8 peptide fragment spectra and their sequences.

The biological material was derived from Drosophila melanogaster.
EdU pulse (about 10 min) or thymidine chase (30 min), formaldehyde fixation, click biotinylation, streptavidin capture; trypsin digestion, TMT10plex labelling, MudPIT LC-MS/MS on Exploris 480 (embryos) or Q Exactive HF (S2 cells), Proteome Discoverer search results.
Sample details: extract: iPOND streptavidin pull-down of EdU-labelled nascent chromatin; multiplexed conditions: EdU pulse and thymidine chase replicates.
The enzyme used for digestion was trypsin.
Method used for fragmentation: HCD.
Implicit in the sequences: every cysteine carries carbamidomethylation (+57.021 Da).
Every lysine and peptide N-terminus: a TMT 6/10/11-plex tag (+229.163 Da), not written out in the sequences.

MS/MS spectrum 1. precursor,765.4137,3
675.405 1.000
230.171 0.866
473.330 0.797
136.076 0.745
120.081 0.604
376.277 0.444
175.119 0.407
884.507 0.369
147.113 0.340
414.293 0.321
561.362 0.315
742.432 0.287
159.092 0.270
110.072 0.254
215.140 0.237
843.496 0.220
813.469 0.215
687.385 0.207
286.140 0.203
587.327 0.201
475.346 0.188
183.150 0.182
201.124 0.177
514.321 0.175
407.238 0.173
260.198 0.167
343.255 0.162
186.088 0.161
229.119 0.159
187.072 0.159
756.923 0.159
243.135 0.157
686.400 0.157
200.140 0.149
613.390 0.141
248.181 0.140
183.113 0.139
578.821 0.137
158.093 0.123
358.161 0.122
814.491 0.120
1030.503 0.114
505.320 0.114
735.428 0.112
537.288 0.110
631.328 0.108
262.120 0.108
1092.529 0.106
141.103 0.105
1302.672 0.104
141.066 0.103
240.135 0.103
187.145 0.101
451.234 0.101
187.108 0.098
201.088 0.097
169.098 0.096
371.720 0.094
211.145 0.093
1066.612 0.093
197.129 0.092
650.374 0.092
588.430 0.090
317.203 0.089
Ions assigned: Imm-Y = 136.076, whole tag = 230.171, y1 = 376.277, y2 = 473.330, b4 = 514.321, b5 = 613.390, b6 = 742.432, b7 = 813.469, b8 = 884.507, b10-H2O = 1066.612
Best candidate: AGGVVEAAISYTGDVSDPK
Confidence: 90%

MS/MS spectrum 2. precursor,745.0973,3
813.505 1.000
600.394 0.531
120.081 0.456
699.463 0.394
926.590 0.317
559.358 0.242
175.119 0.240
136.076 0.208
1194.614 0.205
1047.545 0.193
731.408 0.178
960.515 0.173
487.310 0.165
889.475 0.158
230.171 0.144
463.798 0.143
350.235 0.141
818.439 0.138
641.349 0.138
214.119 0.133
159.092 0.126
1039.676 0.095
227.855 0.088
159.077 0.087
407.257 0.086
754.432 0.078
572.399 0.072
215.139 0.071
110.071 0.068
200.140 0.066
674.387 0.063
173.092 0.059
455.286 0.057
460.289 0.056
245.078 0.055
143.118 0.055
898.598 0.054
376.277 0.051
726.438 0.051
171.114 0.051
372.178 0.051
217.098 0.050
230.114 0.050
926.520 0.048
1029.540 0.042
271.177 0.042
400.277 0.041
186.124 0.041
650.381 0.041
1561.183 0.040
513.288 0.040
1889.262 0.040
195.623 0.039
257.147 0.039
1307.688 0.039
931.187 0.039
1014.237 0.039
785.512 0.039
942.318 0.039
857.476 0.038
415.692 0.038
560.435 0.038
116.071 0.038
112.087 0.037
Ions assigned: Imm-R-NH3 = 112.087, Imm-F = 120.081, int SA = 159.077, int TA = 173.092, y1 = 175.119, int VN-CO = 186.124, int VN = 214.119, int SAA = 230.114, whole tag = 230.171, y2-NH3 = 271.177, b2 = 400.277, y4 = 460.289, b3 = 487.310, y5 = 559.358, a4 = 572.399, b4 = 600.394, y6 = 674.387, b5 = 699.463, y7 = 731.408, a6 = 785.512, b6 = 813.505, y8 = 818.439, y9 = 889.475, a7 = 898.598, b7 = 926.590, y10 = 960.515, y11-H2O = 1029.540, b8 = 1039.676, y11 = 1047.545, y12 = 1194.614, y13 = 1307.688
Best candidate: GLSIVNLLFSAASGDVTALR
Confidence: 99%

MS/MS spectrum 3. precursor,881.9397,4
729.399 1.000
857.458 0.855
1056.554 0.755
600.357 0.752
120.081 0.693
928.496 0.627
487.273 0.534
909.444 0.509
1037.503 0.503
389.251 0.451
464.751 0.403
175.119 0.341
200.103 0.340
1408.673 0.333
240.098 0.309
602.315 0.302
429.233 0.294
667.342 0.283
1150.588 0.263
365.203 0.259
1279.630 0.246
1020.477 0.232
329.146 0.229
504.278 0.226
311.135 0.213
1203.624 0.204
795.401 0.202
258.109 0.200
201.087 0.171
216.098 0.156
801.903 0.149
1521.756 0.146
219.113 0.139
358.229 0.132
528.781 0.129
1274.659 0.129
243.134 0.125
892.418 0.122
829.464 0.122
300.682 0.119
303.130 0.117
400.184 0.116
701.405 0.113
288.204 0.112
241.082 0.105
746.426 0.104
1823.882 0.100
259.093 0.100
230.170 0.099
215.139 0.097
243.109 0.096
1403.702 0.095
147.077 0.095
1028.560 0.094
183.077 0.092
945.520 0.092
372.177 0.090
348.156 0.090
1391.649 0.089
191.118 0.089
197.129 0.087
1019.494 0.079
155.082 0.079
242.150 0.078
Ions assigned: Imm-F = 120.081, y1 = 175.119, int AE-H2O = 183.077, int FA-CO = 191.118, int TL-H2O = 197.129, int QA = 200.103, int AE = 201.087, int TL = 215.139, int SQ = 216.098, int FA = 219.113, whole tag = 230.170, int EQ-H2O = 240.098, int EE-H2O = 241.082, int QI = 242.150, int QN = 243.109, int EL = 243.134, int EQ = 258.109, int EE = 259.093, y2 = 288.204, int SSQ = 303.130, int EQA-H2O = 311.135, int EQA = 329.146, int FAE = 348.156, b1 = 358.229, int ELE = 372.177, y3 = 389.251, int AEQA = 400.184, b2 = 487.273, y4 = 504.278, b3 = 600.357, y5 = 667.342, a4 = 701.405, b4 = 729.399, y6 = 795.401, a5 = 829.464, b5 = 857.458, y7-NH3 = 892.418, y7 = 909.444, b6 = 928.496, y8-H2O = 1019.494, y8-NH3 = 1020.477, a7 = 1028.560, y8 = 1037.503, b7 = 1056.554, y9 = 1150.588, b8 = 1203.624, b9 = 1274.659, y10 = 1279.630, y11-NH3 = 1391.649, b10 = 1403.702, y11 = 1408.673, y12 = 1521.756, y15 = 1823.882
Best candidate: QELEQAQFAEQAVSSQIEEIQNQYDTLR
Confidence: 99%

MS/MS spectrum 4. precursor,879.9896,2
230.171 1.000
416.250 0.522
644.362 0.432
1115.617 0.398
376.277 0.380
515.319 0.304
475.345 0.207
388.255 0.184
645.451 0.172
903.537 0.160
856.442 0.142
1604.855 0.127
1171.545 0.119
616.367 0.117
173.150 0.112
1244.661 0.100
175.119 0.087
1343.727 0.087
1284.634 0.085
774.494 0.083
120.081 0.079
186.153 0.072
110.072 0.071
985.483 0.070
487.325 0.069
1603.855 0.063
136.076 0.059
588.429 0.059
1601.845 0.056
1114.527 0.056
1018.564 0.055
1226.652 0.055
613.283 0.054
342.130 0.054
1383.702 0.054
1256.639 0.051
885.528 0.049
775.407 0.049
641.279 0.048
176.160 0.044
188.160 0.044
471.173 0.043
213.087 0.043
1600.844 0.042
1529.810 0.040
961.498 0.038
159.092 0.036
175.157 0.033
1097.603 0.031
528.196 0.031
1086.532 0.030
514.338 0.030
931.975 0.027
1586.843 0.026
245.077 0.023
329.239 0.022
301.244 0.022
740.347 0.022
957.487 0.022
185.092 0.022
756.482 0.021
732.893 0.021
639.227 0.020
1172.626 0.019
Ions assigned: Imm-W = 159.092, int PD-CO = 185.092, int PD = 213.087, whole tag = 230.171, int DE = 245.077, int EPD = 342.130, y1 = 376.277, a1 = 388.255, b1 = 416.250, int EPDE = 471.173, y2 = 475.345, a2 = 487.325, b2 = 515.319, int PDEEG = 528.196, y3 = 588.429, a3 = 616.367, int PDEEGL = 641.279, b3 = 644.362, y4 = 645.451, y5-H2O = 756.482, y5 = 774.494, b5 = 856.442, y6-H2O = 885.528, y6 = 903.537, a6 = 957.487, b6 = 985.483, y7 = 1018.564, a7 = 1086.532, y8-H2O = 1097.603, b7 = 1114.527, y8 = 1115.617, b8 = 1171.545, y9-H2O = 1226.652, y9 = 1244.661, a9 = 1256.639, b9 = 1284.634, y10 = 1343.727, b10 = 1383.702
Best candidate: WVEPDEEGLVK
Confidence: 99%

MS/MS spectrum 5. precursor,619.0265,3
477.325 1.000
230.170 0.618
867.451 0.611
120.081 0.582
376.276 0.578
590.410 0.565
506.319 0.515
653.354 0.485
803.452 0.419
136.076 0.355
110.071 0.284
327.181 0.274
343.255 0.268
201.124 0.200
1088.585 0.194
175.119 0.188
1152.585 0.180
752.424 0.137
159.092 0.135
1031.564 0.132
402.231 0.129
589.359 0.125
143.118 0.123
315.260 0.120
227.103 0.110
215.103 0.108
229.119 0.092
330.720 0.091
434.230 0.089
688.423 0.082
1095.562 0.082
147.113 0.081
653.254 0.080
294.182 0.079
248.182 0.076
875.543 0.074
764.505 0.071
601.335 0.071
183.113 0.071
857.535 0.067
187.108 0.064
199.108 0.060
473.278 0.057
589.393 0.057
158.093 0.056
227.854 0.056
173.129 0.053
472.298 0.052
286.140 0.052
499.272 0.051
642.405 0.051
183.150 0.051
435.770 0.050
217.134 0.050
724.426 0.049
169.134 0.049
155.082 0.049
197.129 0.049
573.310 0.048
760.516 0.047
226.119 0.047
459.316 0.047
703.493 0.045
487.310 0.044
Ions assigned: Imm-Y = 136.076, int VD-CO = 187.108, int DI-CO = 201.124, int VD = 215.103, int DI = 229.119, whole tag = 230.170, int IDG = 286.140, a1 = 315.260, b1 = 343.255, y1 = 376.276, y2-H2O = 459.316, y2 = 477.325, b2 = 506.319, b3-CH4SO = 589.359, y3 = 590.410, b3 = 653.354, b4-CH4SO = 688.423, y4 = 703.493, a4 = 724.426, b4 = 752.424, y5 = 760.516, b5-CH4SO = 803.452, y6-H2O = 857.535, b5 = 867.451, y6 = 875.543, b7-CH4SO = 1031.564, b8-CH4SO = 1088.585, b7 = 1095.562, b8 = 1152.585
Best candidate: IYM[+15.9949]VDIDGLLTK
Confidence: 99%

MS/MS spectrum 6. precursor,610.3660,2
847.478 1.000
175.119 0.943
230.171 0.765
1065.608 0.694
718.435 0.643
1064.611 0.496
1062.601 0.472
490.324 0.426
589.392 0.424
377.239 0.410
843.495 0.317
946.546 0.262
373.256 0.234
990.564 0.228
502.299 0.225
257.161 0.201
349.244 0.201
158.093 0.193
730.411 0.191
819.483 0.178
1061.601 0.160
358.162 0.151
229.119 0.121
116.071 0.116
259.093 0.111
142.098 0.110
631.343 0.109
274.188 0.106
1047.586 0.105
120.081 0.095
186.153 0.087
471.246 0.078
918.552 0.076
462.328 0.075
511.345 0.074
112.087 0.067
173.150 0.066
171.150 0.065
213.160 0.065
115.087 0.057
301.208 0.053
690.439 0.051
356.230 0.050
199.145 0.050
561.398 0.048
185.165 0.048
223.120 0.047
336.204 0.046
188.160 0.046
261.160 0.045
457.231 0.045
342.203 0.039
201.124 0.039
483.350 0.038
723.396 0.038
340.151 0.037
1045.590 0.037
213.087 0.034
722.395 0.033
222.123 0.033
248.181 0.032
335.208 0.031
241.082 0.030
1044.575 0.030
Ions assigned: Imm-R-NH3 = 112.087, Imm-F = 120.081, y1-NH3 = 158.093, int VV-CO = 171.150, y1 = 175.119, int LV-CO = 185.165, int VV = 199.145, int VE-CO = 201.124, int LV = 213.160, int VE = 229.119, whole tag = 230.171, int EE-H2O = 241.082, y2-NH3 = 257.161, int EE = 259.093, y2 = 274.188, int VEE-H2O = 340.151, int LVE = 342.203, a1 = 349.244, y3-NH3 = 356.230, int VEE = 358.162, y3 = 373.256, b1 = 377.239, int VEEV = 457.231, a2 = 462.328, int LVEE = 471.246, b2 = 490.324, y4 = 502.299, a3 = 561.398, b3 = 589.392, y5 = 631.343, a4 = 690.439, b4 = 718.435, y6 = 730.411, a5 = 819.483, y7 = 843.495, b5 = 847.478, a6 = 918.552, b6 = 946.546
Best candidate: FLVEEVVR
Confidence: 99%

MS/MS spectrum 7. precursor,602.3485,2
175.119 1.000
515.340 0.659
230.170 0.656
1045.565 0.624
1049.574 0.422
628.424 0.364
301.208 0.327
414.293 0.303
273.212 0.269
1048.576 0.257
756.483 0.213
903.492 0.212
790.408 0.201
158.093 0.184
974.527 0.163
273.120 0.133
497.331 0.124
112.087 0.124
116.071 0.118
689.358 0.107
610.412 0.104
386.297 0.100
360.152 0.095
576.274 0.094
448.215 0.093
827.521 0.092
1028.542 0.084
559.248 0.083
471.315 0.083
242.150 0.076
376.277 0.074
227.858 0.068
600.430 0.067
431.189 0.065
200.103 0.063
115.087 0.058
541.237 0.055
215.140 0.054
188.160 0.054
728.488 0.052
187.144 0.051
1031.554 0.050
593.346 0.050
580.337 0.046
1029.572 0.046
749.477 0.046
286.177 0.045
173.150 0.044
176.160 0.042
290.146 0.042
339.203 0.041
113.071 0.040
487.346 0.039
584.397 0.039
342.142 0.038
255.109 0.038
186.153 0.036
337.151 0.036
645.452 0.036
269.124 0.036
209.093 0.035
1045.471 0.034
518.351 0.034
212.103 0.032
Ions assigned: Imm-R-NH3 = 112.087, y1-NH3 = 158.093, y1 = 175.119, int LT-CO = 187.144, int QA = 200.103, int LT = 215.140, whole tag = 230.170, int IQ = 242.150, y2-NH3 = 273.120, a1 = 273.212, y2 = 290.146, b1 = 301.208, y3-NH3 = 360.152, a2 = 386.297, b2 = 414.293, y4-NH3 = 431.189, y4 = 448.215, a3 = 487.346, b3-H2O = 497.331, b3 = 515.340, y5-NH3 = 559.248, y5 = 576.274, precursor-H2O++ = 593.346, a4 = 600.430, b4-H2O = 610.412, b4 = 628.424, y6 = 689.358, a5 = 728.488, b5 = 756.483, y7 = 790.408, b6 = 827.521, y8 = 903.492, b8 = 1029.572
Best candidate: ALTIQASDR
Confidence: 99%

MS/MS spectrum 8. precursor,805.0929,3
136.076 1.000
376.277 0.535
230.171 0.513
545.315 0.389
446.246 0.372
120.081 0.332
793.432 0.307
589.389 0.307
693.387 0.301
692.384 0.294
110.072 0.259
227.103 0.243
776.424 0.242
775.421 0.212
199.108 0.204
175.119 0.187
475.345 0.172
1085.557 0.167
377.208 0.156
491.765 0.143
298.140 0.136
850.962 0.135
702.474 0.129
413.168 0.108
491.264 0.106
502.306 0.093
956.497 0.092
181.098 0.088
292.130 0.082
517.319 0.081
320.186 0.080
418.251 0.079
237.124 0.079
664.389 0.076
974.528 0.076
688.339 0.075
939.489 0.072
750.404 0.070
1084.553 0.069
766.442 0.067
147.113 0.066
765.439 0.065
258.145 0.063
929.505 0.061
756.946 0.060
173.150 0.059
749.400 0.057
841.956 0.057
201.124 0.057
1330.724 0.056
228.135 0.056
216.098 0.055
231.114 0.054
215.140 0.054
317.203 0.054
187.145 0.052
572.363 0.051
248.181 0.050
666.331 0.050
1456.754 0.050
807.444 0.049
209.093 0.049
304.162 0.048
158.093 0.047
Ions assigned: Imm-F = 120.081, Imm-Y = 136.076, int TL-CO = 187.145, int PE-CO = 199.108, int PE-H2O = 209.093, int TL = 215.140, int NT = 216.098, int PE = 227.103, int LN = 228.135, whole tag = 230.171, int YQ = 292.130, int PEA = 298.140, b1 = 317.203, y1 = 376.277, int PEAD = 413.168, a2 = 418.251, b2 = 446.246, y2 = 475.345, a3 = 517.319, b3 = 545.315, y3-NH3 = 572.363, y3 = 589.389, a4 = 664.389, b4 = 692.384, y4 = 702.474, a5 = 765.439, b5-H2O = 775.421, b5 = 793.432, b6 = 956.497, b7 = 1084.553
Best candidate: SEVFTYQPEADNTLNVK
Confidence: 99%